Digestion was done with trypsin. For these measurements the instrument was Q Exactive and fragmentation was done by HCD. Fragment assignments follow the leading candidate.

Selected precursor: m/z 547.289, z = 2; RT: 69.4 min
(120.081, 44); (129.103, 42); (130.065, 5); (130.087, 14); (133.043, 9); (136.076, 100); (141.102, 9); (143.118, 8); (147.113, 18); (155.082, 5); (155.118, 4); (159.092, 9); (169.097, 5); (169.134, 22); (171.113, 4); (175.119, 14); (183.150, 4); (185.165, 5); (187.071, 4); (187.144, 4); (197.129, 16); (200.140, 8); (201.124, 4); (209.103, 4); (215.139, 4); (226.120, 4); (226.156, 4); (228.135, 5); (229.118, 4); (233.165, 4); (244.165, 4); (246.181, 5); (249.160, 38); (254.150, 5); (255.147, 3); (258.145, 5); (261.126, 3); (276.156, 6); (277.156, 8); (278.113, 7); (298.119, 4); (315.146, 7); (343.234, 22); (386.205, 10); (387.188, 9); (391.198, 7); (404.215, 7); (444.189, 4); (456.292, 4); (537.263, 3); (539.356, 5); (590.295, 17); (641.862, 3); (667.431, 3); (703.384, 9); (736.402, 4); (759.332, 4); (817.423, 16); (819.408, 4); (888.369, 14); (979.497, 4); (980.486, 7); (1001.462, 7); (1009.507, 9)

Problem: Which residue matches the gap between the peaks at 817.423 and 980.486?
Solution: The gap amounts to 163.063; the matching residue is tyrosine (Y) at residue mass 163.063.

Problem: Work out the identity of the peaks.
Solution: 129.103 [y1-H2O] | 130.087 [y1-NH3] | 136.076 [imm(Y)] | 147.113 [y1] | 159.092 [imm(W)] | 200.140 [internal NI-CO] | 228.135 [internal NI] | 249.160 [a2] | 258.145 [y2-H2O] | 276.156 [y2] | 277.156 [b2] | 278.113 [internal YN] | 315.146 [internal WQ] | 386.205 [y3-H2O] | 387.188 [y3-NH3] | 391.198 [b3] | 404.215 [y3] | 444.189 [internal WQE] | 590.295 [y4] | 703.384 [y5] | 817.423 [y6] | 980.486 [y7]

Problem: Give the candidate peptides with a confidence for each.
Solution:
  LYNIWQEK 99%

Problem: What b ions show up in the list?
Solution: b2 and b3.

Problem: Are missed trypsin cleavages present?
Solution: None were missed.

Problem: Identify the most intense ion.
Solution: The m/z 136.076 peak is imm(Y), meaning the immonium ion of tyrosine.

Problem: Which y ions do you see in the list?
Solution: y1, y2, y3, y4, y5, y6 and y7.